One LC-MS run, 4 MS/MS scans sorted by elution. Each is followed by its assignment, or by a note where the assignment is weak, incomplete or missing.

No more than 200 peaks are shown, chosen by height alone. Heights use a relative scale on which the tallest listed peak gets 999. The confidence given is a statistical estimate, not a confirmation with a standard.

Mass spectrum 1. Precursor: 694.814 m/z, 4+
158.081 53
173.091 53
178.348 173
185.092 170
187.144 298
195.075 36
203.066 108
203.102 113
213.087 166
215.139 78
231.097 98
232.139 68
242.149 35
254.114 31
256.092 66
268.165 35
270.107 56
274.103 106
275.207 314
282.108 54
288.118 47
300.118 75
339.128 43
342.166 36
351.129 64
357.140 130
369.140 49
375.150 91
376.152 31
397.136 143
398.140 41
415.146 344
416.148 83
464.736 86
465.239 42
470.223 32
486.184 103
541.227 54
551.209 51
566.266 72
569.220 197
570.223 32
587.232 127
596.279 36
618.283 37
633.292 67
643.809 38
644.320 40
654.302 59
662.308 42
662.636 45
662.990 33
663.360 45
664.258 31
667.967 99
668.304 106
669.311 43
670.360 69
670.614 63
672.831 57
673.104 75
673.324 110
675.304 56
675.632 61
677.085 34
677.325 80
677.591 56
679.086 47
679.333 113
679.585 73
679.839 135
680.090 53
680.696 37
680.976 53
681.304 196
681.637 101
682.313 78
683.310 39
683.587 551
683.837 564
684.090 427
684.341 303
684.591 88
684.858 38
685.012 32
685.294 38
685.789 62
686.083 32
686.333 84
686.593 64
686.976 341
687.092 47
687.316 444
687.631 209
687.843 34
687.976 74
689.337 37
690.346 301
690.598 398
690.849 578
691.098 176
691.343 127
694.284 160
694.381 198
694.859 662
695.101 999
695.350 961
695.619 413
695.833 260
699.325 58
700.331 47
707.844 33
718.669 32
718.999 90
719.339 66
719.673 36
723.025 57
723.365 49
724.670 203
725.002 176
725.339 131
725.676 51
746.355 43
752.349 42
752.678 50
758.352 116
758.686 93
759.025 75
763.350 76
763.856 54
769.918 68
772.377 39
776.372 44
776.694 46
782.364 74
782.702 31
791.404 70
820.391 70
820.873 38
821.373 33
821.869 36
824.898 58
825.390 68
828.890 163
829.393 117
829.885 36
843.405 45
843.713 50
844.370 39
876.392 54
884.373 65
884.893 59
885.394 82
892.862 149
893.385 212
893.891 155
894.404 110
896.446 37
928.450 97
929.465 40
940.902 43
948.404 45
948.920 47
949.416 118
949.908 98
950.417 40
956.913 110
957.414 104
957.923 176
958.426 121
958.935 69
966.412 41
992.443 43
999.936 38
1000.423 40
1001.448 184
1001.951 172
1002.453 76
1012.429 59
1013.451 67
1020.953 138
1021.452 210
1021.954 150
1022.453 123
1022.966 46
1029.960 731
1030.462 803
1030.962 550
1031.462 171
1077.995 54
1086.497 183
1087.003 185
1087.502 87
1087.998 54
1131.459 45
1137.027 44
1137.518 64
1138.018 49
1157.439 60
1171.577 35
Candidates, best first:
#1 ETSDATLGSEENQQDKDHQC(cam)LDKK: 0.99
Marked peaks: a2 203.102, b2-H2O 213.087, b2 231.097, internal SDA-H2O 256.092, internal DAT-H2O 270.107, internal SDA 274.103, y2 275.207, internal DAT 288.118, b3-H2O 300.118, internal TSDA 375.150, internal TSDA M+1 376.152, b4-H2O 415.146, b4-H2O M+1 416.148, y7(2+) 464.736, y7(2+) M+1 465.239, b5-H2O 486.184, b6-H2O 587.232, y10(2+) 643.809, y16(3+) 667.967, y16(3+) M+1 668.304, y17(3+) 686.976, y17(3+) M+1 687.316, y11-NH3(2+) 699.325, y11(2+) 707.844, y18(3+) 724.670, y18(3+) M+1 725.002, y18(3+) M+2 725.339, y18(3+) M+3 725.676, y19(3+) 758.352, y19(3+) M+1 758.686, y19(3+) M+2 759.025, y12-NH3(2+) 763.350, y12-NH3(2+) M+1 763.856, y6 791.404, y13(2+) 828.890, y13(2+) M+1 829.393, b9-H2O 844.370, y14-NH3(2+) 884.893, y14-NH3(2+) M+1 885.394, y15-H2O(2+) 948.920, y15-NH3(2+) 949.416, y16-H2O(2+) 992.443, y16(2+) 1001.448, y16(2+) M+1 1001.951, y16(2+) M+2 1002.453, y17-H2O(2+) 1020.953, y17-NH3(2+) 1021.452, y17-NH3(2+) M+1 1021.954, y17-NH3(2+) M+2 1022.453, y17(2+) 1029.960, y17(2+) M+1 1030.462, y17(2+) M+2 1030.962, y17(2+) M+3 1031.462, y18-NH3(2+) 1077.995, y18(2+) 1086.497, y18(2+) M+1 1087.003, y18(2+) M+2 1087.502, y18(2+) M+3 1087.998, y19(2+) 1137.027, y9 1171.577

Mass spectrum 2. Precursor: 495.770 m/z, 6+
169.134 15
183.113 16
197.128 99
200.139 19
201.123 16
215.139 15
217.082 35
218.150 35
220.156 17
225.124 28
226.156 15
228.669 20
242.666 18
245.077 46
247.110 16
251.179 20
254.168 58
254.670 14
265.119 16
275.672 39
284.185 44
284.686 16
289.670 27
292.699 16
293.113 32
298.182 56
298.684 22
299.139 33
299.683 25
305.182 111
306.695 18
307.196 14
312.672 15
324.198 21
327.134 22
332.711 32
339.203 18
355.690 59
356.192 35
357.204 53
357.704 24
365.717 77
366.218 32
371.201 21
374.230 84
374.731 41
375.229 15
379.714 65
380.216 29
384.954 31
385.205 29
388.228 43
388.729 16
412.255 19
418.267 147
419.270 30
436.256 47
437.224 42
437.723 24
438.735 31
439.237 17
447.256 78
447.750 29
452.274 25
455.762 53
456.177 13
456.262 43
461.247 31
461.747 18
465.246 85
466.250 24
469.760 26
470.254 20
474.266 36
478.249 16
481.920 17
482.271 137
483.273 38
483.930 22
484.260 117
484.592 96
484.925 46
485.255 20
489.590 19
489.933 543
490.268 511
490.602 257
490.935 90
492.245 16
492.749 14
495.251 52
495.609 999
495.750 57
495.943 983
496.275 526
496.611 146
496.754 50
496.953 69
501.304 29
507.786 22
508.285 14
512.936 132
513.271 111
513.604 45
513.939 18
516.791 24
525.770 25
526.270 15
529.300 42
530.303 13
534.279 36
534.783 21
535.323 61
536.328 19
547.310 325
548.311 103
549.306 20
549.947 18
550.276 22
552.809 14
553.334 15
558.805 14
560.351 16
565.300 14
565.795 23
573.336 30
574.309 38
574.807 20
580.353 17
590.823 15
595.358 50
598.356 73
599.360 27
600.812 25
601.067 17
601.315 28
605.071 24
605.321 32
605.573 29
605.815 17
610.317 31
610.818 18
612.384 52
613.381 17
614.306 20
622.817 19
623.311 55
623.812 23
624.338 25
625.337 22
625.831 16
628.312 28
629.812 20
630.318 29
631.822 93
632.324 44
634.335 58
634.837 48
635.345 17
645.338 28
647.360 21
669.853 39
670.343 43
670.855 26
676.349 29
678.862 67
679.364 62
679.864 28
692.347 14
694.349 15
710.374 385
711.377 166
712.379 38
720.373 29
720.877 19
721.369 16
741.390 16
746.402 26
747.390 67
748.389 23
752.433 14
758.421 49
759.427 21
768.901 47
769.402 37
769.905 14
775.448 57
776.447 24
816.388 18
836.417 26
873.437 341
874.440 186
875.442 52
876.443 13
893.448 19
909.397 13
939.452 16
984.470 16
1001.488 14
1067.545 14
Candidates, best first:
#1 EVKPVPTKPVTQEPTAPKEDEAPPKEK: 0.60
#2 another sequence or form: 0.40
Marked peaks: a2 201.123, y5(2+) 299.683, b3-H2O 339.203, b4-H2O 436.256, y26(6+) 474.266, y4 501.304, y14(3+) 512.936, y14(3+) M+1 513.271, y14(3+) M+2 513.604, y14(3+) M+3 513.939, b5-H2O 535.323, b5-H2O M+1 536.328, b5 553.334, y5-H2O 580.353, y5 598.356, y5 M+1 599.360, y11(2+) 634.335, y11(2+) M+1 634.837, y12(2+) 669.853, y13(2+) 720.373, y13(2+) M+1 720.877, y14(2+) 768.901, y14(2+) M+1 769.402, y14(2+) M+2 769.905
Probably mixed in: KKNLQYYEISAK [z=3] - y2 218.150, y3 305.182, y4 418.267, y5 547.310, b5 612.384, y6 710.374, b6 775.448, y7 873.437

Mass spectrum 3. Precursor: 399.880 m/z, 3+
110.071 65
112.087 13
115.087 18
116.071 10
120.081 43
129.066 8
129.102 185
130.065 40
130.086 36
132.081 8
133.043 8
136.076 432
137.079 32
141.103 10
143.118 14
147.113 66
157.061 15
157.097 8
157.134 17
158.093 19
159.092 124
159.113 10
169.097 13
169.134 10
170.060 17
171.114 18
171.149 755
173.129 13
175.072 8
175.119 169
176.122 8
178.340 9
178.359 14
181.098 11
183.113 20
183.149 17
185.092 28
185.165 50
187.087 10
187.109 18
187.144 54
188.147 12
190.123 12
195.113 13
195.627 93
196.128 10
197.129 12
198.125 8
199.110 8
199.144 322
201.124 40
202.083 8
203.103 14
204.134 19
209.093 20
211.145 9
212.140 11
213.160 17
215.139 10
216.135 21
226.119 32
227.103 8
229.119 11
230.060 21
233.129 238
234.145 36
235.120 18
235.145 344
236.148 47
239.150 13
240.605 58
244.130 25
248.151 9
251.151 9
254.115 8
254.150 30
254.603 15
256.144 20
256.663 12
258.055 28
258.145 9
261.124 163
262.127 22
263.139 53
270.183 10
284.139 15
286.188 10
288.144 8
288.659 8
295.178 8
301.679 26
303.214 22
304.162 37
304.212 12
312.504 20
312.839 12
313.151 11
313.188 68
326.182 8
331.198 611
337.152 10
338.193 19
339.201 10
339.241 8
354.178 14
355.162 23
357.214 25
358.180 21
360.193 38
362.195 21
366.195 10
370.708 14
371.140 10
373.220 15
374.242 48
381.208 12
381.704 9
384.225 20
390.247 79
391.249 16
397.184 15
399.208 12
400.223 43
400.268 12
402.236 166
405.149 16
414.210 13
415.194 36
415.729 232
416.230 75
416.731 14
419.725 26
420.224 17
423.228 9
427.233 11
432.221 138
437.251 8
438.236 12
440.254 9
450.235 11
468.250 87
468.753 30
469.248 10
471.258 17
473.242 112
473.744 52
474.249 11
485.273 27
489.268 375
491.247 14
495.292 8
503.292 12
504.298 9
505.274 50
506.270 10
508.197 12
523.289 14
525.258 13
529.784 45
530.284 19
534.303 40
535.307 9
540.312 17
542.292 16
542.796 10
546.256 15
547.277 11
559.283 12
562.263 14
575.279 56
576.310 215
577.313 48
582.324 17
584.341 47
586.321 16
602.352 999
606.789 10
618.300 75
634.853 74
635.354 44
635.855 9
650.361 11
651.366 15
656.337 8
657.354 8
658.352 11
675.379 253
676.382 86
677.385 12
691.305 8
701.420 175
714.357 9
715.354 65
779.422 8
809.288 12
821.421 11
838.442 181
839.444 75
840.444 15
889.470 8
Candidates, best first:
#1 YVPYVADSKR: 0.99
Marked peaks: imm. R-NH3 112.087, imm. Y 136.076, imm. Y M+1 137.079, y1-NH3 158.093, y1 175.119, y1 M+1 176.122, y3(2+) 195.627, y3(2+) M+1 196.128, a2 235.145, a2 M+1 236.148, b2 263.139, y2-NH3 286.188, y5(2+) 288.659, y2 303.214, y8(3+) 312.504, y8(3+) M+1 312.839, y6(2+) 338.193, b3 360.193, y3-NH3 373.220, y3 390.247, y3 M+1 391.249, y7(2+) 419.725, y7(2+) M+1 420.224, y8(2+) 468.250, y8(2+) M+1 468.753, y4 505.274, internal PYVAD 546.256, y5-NH3 559.283, y5 576.310, y5 M+1 577.313, y6-NH3 658.352, y6 675.379, y6 M+1 676.382, y6 M+2 677.385, y7-NH3 821.421, y7 838.442, y7 M+1 839.444, y7 M+2 840.444
Probably mixed in: KDIQPWQER [z=3] - b2 244.130, y2 304.162, b3 357.214, y3 432.221, b4 485.273, b5 582.324, y4 618.300, y5 715.354

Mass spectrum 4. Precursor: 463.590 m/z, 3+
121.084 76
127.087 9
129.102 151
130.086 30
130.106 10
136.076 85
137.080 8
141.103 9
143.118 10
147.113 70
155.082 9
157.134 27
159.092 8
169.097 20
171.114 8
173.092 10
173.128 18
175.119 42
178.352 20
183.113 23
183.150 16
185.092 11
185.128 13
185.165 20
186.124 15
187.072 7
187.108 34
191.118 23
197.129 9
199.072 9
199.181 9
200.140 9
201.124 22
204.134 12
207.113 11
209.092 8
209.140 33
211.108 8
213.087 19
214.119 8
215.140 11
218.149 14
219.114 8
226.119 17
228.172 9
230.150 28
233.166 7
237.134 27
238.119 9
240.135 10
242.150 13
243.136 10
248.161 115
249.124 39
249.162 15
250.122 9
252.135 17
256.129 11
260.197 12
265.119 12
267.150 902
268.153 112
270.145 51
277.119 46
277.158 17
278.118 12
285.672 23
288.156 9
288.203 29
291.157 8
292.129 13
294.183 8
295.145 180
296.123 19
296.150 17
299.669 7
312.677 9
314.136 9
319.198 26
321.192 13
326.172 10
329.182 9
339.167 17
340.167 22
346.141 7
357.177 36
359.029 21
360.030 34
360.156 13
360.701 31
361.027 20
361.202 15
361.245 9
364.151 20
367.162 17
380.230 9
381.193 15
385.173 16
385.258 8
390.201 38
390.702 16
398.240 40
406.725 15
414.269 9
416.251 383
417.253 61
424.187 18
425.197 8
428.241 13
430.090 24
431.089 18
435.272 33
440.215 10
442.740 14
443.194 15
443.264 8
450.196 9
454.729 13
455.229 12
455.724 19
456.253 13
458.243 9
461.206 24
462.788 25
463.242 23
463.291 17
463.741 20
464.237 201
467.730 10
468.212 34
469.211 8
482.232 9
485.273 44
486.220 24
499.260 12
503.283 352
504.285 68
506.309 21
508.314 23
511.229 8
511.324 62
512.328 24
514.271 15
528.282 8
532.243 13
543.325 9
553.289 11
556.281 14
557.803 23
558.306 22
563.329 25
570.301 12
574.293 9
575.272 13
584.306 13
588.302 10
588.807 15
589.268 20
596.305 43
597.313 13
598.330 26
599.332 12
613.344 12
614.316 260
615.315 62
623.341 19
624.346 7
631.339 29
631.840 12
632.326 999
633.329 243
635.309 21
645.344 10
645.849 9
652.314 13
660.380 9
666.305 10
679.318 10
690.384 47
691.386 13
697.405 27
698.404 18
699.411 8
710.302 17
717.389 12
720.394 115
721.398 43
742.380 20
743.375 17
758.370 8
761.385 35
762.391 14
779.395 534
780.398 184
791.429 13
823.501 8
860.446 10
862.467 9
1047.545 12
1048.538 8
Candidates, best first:
#1 VNKGQAAPDFTLK: 0.85
#2 another sequence or form: 0.15
Marked peaks: y1-H2O 129.102, y1-NH3 130.086, y1-H2O M+1 130.106, y1 147.113, a2 186.124, b4-H2O(2+) 191.118, b2 214.119, y2 260.197, b6-NH3(2+) 291.157, b6(2+) 299.669, y6(2+) 360.701, y6(2+) M+1 361.202, y3 361.245, y4 508.314, b11-H2O(2+) 556.281, b6 598.330, b6 M+1 599.332, y5 623.341, y5 M+1 624.346, y12(2+) 645.344, y12(2+) M+1 645.849, y6 720.394, y6 M+1 721.398, y7 791.429, y8 862.467, y10 1047.545
Probably mixed in: FFESPATK [z=2] - y2 248.161, b2 295.145, y3 319.198, y4 416.251, b3 424.187, y5 503.283, y6 632.326, y7 779.395

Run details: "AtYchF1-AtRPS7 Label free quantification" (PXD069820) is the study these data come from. This sample is of Arabidopsis thaliana origin. Experimental condition: material: whole seedlings; time: 11 days old. Enzymatic digestion was performed using trypsin. Spectra were acquired by HCD fragmentation; the instrument was Orbitrap Fusion Lumos.